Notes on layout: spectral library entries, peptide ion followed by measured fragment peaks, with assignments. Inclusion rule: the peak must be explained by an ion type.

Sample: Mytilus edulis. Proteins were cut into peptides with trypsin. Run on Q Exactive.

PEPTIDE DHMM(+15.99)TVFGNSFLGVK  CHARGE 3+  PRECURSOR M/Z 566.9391
120.081 100 F immonium
129.102 26 y1-H2O+
130.086 11 y1-NH3+
147.113 19 y1+
173.128 10 int(TV-CO)
183.112 9 int(TV-H2O)
201.123 16 int(TV)
207.112 9 int(SF-CO)
217.097 3 int(SF-H2O)
225.098 4 a2+
235.082 3 b2-H2O+
235.106 3 int(SF)
253.092 33 b2+
303.202 16 y3+
307.605 8 b5-H2O++
366.122 3 b3-H2O+
384.133 34 b3+
416.286 14 y4+
467.170 3 b4-CH4SO+
531.169 21 b4+
563.355 4 y5+
614.204 34 b5-H2O+
632.212 18 b5+
650.389 13 y6+
713.274 12 b6-H2O+
731.282 9 b6+
764.423 9 y7+
804.424 12 y8-NH3+
821.449 26 y8+
951.495 7 y9-NH3+
968.519 30 y9+
Confidence: very strong